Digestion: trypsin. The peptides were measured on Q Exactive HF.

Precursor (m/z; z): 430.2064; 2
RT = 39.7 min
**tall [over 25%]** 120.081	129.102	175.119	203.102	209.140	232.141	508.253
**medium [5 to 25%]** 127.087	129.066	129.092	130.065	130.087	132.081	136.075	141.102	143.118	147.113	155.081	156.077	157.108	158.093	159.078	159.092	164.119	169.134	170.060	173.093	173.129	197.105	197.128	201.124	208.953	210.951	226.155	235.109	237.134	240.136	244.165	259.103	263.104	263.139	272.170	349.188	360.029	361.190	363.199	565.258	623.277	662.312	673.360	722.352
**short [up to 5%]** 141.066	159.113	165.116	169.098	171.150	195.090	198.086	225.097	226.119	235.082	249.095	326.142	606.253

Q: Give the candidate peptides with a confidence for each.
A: HVDFEGR
Assignment confidence: 99%

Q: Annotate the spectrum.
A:
* 209.14 = a2
* 175.12 = y1
* 120.08 = imm F
* 508.25 = y4
* 232.14 = y2
* 722.35 = y6
* 158.09 = y1-NH3
* 623.28 = y5
* 237.13 = b2
* 361.19 = y3
* 157.11 = y1-H2O
* 606.25 = y5-NH3